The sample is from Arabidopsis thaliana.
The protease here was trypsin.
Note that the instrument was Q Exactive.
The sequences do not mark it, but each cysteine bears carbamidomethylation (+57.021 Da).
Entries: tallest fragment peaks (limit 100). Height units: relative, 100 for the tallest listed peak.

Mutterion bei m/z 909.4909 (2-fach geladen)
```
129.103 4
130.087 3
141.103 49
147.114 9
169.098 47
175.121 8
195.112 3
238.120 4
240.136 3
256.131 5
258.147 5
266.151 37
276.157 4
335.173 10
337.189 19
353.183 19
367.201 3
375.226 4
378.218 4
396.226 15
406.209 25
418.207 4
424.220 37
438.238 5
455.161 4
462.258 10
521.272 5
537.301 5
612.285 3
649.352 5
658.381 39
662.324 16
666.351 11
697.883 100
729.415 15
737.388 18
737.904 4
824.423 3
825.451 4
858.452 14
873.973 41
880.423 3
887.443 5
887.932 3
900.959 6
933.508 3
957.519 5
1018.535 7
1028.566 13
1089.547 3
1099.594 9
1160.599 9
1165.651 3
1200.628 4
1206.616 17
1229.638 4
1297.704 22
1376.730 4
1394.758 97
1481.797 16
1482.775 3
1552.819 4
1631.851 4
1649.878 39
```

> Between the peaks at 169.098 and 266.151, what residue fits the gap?
Taking the difference yields 97.053, in agreement with proline (P), residue mass 97.053.

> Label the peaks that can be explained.
- y1-H2O, 129.10
- y1-NH3, 130.09
- a2, 141.10
- y1, 147.11
- b2, 169.10
- internal PP, 195.11
- internal PAS-H2O, 238.12
- internal PAS, 256.13
- y2-H2O, 258.15
- b3, 266.15
- y2, 276.16
- b4, 337.19
- internal PPAS, 353.18
- internal PPTA, 367.20
- y3, 375.23
- a5, 396.23
- b5-H2O, 406.21
- b5, 424.22
- internal PPTAA, 438.24
- y4, 462.26
- b6, 521.27
- internal PPTAAV, 537.30
- y13^2, 649.35
- y6, 658.38
- y14^2, 697.88
- y7, 729.42
- y17^2, 825.45
- y8, 858.45
- y18^2, 873.97
- y9, 957.52
- y10, 1028.57
- b12, 1089.55
- y11, 1099.59
- b13, 1160.60
- y13, 1297.70
- y14-H2O, 1376.73
- y14, 1394.76
- y15, 1481.80
- y16, 1552.82
- y17-H2O, 1631.85
- y17, 1649.88

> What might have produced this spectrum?
APPASPPTAAVEAPVSVEK (0.99)

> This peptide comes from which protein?
Dihydrolipoyllysine-residue acetyltransferase component 5 of pyruvate dehydrogenase complex, chloroplastic (EMB3003, Q9C8P0), residues 138 to 156 (other genes whose proteins hold it: 1).

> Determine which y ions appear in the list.
y1, y2, y3, y4, y6, y7, y8, y9, y10, y11, y13, y14, y15, y16, y17 and y18.

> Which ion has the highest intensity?
Ion: y14^2. m/z: 697.883. Corresponds to the last 14 residues (PPTAAVEAPVSVEK), charge 2+.